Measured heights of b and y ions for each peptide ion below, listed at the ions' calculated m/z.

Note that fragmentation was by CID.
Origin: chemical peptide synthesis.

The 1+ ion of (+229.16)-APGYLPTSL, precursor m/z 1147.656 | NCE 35
417.2344[10] [y4]
455.2816[8] [b3]
530.3184[4] [y5]
618.3448[74] [b4]
731.4290[100] [b5]
828.4817[2] [b6]
847.4560[90] [y8]
929.5294[13] [b7]
1016.5614[19] [b8]

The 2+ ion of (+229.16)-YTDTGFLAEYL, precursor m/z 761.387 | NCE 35
295.1652[39] [y2]
393.2336[4] [b1]
424.2078[9] [y3]
495.2449[9] [y4]
608.3290[13] [y5]
609.3082[9] [b3]
710.3558[9] [b4]
812.4189[4] [y7]
914.4457[30] [b6]
1027.5298[39] [b7]
1028.4935[13] [y9]
1098.5669[39] [b8]
1227.6095[100] [b9]

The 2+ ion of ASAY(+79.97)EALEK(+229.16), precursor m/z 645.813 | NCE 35
230.1135[6] [b3]
345.2234[1] [y4 2+]
376.2757[87] [y1]
473.1432[17] [b4]
505.3183[100] [y2]
531.2595[6] [y6 2+]
566.7781[16] [y7 2+]
602.1858[22] [b5]
610.2941[8] [y8 2+]
618.4024[57] [y3]
673.2229[21] [b6]
689.4395[34] [y4]
786.3069[42] [b7]
818.4821[23] [y5]
915.3495[45] [b8]
1061.5117[9] [y6]
1132.5488[4] [y7]

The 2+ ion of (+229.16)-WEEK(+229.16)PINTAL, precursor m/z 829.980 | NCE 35
416.2495[7] [b1]
545.2921[15] [b2]
564.8263[4] [b5 2+]
621.3683[26] [b6 2+]
622.3584[1] [y9 2+]
628.3665[6] [y6]
674.3347[22] [b3]
678.3898[61] [b7 2+]
728.9136[49] [b8 2+]
764.4322[100] [b9 2+]
985.6243[17] [y7]
1031.5927[24] [b4]
1114.6670[12] [y8]
1241.7294[4] [b6]
1243.7096[9] [y9]
1355.7723[1] [b7]

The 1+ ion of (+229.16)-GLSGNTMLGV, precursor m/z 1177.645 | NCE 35
400.2757[6] [b2]
487.3078[7] [b3]
544.3292[5] [b4]
658.3721[23] [b5]
759.4199[41] [b6]
890.4603[91] [b7]
1003.5444[100] [b8]
1060.5658[44] [b9]

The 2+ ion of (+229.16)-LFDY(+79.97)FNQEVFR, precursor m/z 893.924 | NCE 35
322.1874[7] [y2]
343.2543[35] [b1]
421.2558[13] [y3]
470.2378[3] [y7 2+]
490.3227[23] [b2]
550.2984[11] [y4]
591.7526[5] [y8 2+]
605.3496[100] [b3]
649.2661[7] [y9 2+]
678.3569[16] [y5]
722.8003[8] [y10 2+]
792.3999[27] [y6]
848.3793[57] [b4]
939.4683[15] [y7]
995.4477[17] [b5]
1109.4906[14] [b6]
1182.4979[65] [y8]
1237.5492[7] [b7]
1297.5249[16] [y9]
1366.5918[12] [b8]
1444.5933[22] [y10]
1465.6602[16] [b9]
1612.7286[12] [b10]

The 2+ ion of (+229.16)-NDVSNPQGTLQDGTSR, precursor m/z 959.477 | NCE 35
344.2131[7] [b1]
363.1987[1] [y3]
420.2201[85] [y4]
459.2401[66] [b2]
535.2471[5] [y5]
558.3085[23] [b3]
645.3405[19] [b4]
663.3057[9] [y6]
759.3834[81] [b5]
776.3897[8] [y7]
856.4362[5] [b6]
877.4374[6] [y8]
934.4589[19] [y9]
984.4948[16] [b7]
1041.5162[7] [b8]
1062.5175[4] [y10]
1142.5640[15] [b9]
1159.5702[81] [y11]
1255.6479[9] [b10]
1273.6132[19] [y12]
1360.6451[35] [y13]
1383.7065[9] [b11]
1459.7135[50] [y14]
1498.7335[100] [b12]
1555.7550[1] [b13]
1574.7405[8] [y15]
1656.8026[1] [b14]
1743.8347[6] [b15]

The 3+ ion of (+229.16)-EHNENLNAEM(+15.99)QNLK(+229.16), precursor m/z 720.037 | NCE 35
248.6395[1] [b2 2+]
359.2128[3] [b1]
366.2343[2] [y4 2+]
370.1823[2] [b4 2+]
376.2757[71] [y1]
427.2037[15] [b5 2+]
439.7520[14] [y5 2+]
483.7458[21] [b6 2+]
489.3598[40] [y2]
496.2717[9] [b2]
504.2733[5] [y6 2+]
539.7919[8] [y7 2+]
540.7672[41] [b7 2+]
576.2858[55] [b8 2+]
596.8133[10] [y8 2+]
603.4027[38] [y3]
610.3146[4] [b3]
640.8071[59] [b9 2+]
653.3553[7] [y9 2+]
710.3768[6] [y10 2+]
714.3248[12] [b10 2+]
731.4613[25] [y4]
739.3572[6] [b4]
778.3541[45] [b11 2+]
831.9196[1] [y12 2+]
835.3755[52] [b12 2+]
853.4001[9] [b5]
878.4967[34] [y5]
891.9175[100] [b13 2+]
900.4490[2] [y13 2+]
966.4843[19] [b6]
1007.5393[15] [y6]
1078.5764[10] [y7]
1080.5271[21] [b7]
1151.5642[12] [b8]
1192.6194[4] [y8]
1280.6068[12] [b9]
1427.6422[3] [b10]

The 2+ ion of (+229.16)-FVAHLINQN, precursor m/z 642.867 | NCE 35
261.1194[6] [y2]
342.7052[32] [b4 2+]
375.1623[20] [y3]
377.2386[4] [b1]
399.2472[44] [b5 2+]
454.7511[3] [y8 2+]
455.7892[28] [b6 2+]
476.3070[9] [b2]
488.2463[8] [y4]
512.8107[59] [b7 2+]
547.3442[26] [b3]
576.8400[100] [b8 2+]
601.3304[9] [y5]
684.4031[43] [b4]
738.3893[6] [y6]
797.4871[52] [b5]
809.4265[4] [y7]
908.4948[2] [y8]
910.5712[86] [b6]
1024.6141[19] [b7]

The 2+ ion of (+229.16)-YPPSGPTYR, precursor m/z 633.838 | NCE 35
389.1981[3] [y7 2+]
393.2336[42] [b1]
437.7245[10] [y8 2+]
490.2863[3] [b2]
536.2827[1] [y4]
587.3391[2] [b3]
593.3042[5] [y5]
674.3711[3] [b4]
680.3362[3] [y6]
731.3926[5] [b5]
777.3890[8] [y7]
874.4418[100] [y8]
929.4930[3] [b7]
1092.5563[3] [b8]

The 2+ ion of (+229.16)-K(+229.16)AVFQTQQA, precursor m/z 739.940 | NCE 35
447.2198[1] [y4]
452.8047[4] [b4 2+]
516.8339[16] [b5 2+]
567.3578[17] [b6 2+]
587.4281[8] [b1]
631.3871[38] [b7 2+]
658.4652[7] [b2]
695.4164[100] [b8 2+]
722.3468[10] [y6]
757.5336[13] [b3]
904.6021[11] [b4]
1032.6606[16] [b5]
1133.7083[8] [b6]
1261.7668[8] [b7]

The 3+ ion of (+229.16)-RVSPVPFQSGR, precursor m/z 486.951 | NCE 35
175.1190[4] [y1]
193.6393[3] [b1 2+]
232.1404[1] [y2]
243.1735[2] [b2 2+]
286.6895[13] [b3 2+]
319.1725[7] [y3]
335.2159[11] [b4 2+]
346.1797[38] [y6 2+]
384.7501[71] [b5 2+]
386.2713[2] [b1]
433.2765[15] [b6 2+]
444.2403[1] [y8 2+]
447.2310[22] [y4]
506.8107[8] [b7 2+]
537.2905[7] [y10 2+]
570.8400[18] [b8 2+]
572.3718[3] [b3]
594.2994[23] [y5]
614.3560[7] [b9 2+]
642.8668[17] [b10 2+]
669.4245[3] [b4]
691.3522[100] [y6]
768.4929[25] [b5]
790.4206[2] [y7]
887.4734[7] [y8]
974.5054[2] [y9]
1012.6141[1] [b7]

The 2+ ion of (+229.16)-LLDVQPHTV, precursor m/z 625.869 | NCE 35
343.2543[3] [b1]
356.1928[2] [y3]
453.2456[27] [y4]
456.3383[2] [b2]
516.8056[67] [b7 2+]
567.3295[100] [b8 2+]
571.3653[49] [b3]
581.3042[3] [y5]
670.4337[7] [b4]
680.3726[19] [y6]
798.4922[97] [b5]
895.5450[2] [b6]
908.4836[1] [y8]
1032.6040[3] [b7]